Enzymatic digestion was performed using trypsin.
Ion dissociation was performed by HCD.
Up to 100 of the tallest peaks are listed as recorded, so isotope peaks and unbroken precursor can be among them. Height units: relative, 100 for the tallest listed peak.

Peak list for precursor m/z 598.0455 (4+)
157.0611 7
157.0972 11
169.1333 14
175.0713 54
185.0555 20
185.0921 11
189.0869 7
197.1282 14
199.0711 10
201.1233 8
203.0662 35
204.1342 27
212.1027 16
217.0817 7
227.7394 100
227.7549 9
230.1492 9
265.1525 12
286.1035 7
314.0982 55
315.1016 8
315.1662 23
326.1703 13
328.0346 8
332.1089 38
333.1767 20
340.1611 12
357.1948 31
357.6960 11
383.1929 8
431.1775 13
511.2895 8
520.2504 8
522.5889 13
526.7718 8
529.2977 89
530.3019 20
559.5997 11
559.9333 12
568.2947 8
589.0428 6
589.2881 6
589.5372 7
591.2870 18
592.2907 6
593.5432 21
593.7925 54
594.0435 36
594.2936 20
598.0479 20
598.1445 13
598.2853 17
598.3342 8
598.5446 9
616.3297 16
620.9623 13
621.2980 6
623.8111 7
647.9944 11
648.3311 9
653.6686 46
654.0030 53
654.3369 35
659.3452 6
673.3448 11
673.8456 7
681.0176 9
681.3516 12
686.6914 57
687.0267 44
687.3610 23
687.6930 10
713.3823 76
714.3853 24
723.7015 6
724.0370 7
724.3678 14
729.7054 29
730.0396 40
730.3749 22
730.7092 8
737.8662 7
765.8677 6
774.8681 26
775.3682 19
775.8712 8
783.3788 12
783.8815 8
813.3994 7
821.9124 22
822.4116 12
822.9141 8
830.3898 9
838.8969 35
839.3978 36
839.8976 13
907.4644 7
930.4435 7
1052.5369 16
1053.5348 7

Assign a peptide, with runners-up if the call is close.
DSEVSTKPEGVHAPNQPSPVEGK (0.99)

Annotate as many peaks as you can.
- 157.0972: internal GV
- 169.1333: internal PV-CO
- 175.0713: a2+
- 185.0555: b2-H2O+
- 185.0921: internal PS
- 189.0869: internal ST
- 197.1282: internal PV
- 199.0711: internal SE-H2O
- 203.0662: b2+
- 204.1342: y2+
- 212.1027: internal PN
- 217.0817: internal SE
- 230.1492: internal TK
- 265.1525: y5++
- 314.0982: b3-H2O+
- 315.1016: b3-H2O+ isotope
- 315.1662: y3-H2O+
- 326.1703: internal PVE
- 332.1089: b3+
- 333.1767: y3+
- 340.1611: internal PNQ
- 357.1948: y7++
- 357.6960: y7++ isotope
- 383.1929: internal PEGV
- 431.1775: b4+
- 511.2895: y5-H2O+
- 520.2504: internal PEGVH
- 526.7718: y10++
- 529.2977: y5+
- 530.3019: y5+ isotope
- 559.5997: b16+++
- 559.9333: b16+++ isotope
- 591.2870: internal PEGVHA
- 592.2907: internal PEGVHA isotope
- 593.5432: prec-H2O++++
- 593.7925: prec-NH3++++
- 594.0435: prec-NH3++++ isotope
- 594.2936: prec-NH3++++ 2nd isotope
- 598.0479: prec++++
- 616.3297: y6+
- 620.9623: b18+++
- 621.2980: internal PNQPSP
- 653.6686: y19+++
- 654.0030: y19+++ isotope
- 654.3369: y19+++ 2nd isotope
- 686.6914: y20+++
- 687.0267: y20+++ isotope
- 687.3610: y20+++ 2nd isotope
- 687.6930: y20+++ 3rd isotope
- 713.3823: y7+
- 714.3853: y7+ isotope
- 729.7054: y21+++
- 730.0396: y21+++ isotope
- 730.3749: y21+++ 2nd isotope
- 730.7092: y21+++ 3rd isotope
- 765.8677: b15-H2O++
- 774.8681: b15++
- 775.3682: b15++ isotope
- 775.8712: b15++ 2nd isotope
- 813.3994: y16-NH3++
- 821.9124: y16++
- 822.4116: y16++ isotope
- 822.9141: y16++ 2nd isotope
- 830.3898: b16-NH3++
- 838.8969: b16++
- 839.3978: b16++ isotope
- 839.8976: b16++ 2nd isotope
- 1052.5369: y10+
- 1053.5348: y10+ isotope

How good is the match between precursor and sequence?
Expected m/z 598.0462; deviation -1.2 ppm.

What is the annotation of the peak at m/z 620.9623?
That peak, m/z 620.9623, is b18+++: the first 18 residues (DSEVSTKPEGVHAPNQPS), charge 3+.

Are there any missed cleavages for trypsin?
None were missed.

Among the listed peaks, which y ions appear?
y2, y3, y5, y6, y7, y10, y16, y19, y20 and y21.